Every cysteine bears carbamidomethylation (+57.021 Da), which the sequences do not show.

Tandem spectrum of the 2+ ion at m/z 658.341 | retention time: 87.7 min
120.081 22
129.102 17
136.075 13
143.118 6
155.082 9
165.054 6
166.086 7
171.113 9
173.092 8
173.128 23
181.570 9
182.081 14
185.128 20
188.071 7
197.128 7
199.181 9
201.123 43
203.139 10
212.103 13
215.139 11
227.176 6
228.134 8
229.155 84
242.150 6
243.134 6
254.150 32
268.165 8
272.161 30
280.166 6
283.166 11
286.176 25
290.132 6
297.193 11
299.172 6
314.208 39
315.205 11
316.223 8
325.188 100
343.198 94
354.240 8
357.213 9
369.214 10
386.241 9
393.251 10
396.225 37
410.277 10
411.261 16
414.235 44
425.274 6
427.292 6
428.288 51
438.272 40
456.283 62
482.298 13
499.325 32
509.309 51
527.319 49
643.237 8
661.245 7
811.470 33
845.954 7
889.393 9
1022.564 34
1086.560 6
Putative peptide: SLIITADDGSGGPL
Certainty: highly likely
Mods: none
Intensity explained: 33%
Bond coverage: 6 of 13
Protein match: Microtubule-associated serine/threonine-protein kinase 3 (MAST3, O60307)
Protein's organism: Homo sapiens
Observed mass: 1314.667 Da
Peaks accounted for:
325.188 → y4-H2O
343.198 → y4
229.155 → y2
201.123 → b2
314.208 → b3
286.176 → y3
173.128 → a2
212.103 → int. GGP
889.393 → y10
268.165 → y3-H2O
427.292 → b4

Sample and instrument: The sample originates from Homo sapiens. Enzyme used for proteolysis: chymotrypsin. Tandem mass spectra were obtained on Orbitrap Eclipse by means of HCD fragmentation.